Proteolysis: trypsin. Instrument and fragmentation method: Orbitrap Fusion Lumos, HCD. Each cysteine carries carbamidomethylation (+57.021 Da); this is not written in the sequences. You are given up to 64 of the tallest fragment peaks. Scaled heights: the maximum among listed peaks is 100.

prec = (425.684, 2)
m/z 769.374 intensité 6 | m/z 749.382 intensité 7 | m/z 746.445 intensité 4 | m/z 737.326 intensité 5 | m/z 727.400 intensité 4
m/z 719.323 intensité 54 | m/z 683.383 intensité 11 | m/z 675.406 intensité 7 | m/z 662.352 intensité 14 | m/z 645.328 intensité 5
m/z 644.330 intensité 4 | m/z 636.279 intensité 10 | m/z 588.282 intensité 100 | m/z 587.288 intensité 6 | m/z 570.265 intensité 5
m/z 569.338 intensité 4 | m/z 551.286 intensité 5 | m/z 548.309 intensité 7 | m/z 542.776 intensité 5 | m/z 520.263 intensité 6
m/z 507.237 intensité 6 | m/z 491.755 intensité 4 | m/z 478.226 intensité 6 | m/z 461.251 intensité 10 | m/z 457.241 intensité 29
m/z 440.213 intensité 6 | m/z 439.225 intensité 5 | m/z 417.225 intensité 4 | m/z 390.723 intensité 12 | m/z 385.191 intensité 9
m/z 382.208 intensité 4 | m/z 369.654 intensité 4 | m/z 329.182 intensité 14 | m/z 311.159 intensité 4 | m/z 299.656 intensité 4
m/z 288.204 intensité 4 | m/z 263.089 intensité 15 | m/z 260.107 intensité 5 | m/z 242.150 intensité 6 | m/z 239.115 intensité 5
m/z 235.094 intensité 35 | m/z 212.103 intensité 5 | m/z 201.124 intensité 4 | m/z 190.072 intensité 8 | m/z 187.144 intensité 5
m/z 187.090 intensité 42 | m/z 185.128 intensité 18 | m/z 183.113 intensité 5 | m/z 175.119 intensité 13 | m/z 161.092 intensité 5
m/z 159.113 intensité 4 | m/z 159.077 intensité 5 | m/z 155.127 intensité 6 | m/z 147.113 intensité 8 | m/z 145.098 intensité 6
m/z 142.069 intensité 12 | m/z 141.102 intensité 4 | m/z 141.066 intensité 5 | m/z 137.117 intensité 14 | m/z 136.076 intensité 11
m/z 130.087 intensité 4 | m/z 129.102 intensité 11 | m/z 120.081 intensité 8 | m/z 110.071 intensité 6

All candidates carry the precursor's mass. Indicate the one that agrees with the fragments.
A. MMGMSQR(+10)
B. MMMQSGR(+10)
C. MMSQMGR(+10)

Final answer: B, MMMQSGR(+10).

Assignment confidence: 99%
Ion assignments: 185.128 y1; 235.094 a2; 242.150 y2; 260.107 MQ internal; 263.089 b2; 329.182 y3; 440.213 y4-NH3; 457.241 y4; 570.265 y5-H2O; 588.282 y5; 719.323 y6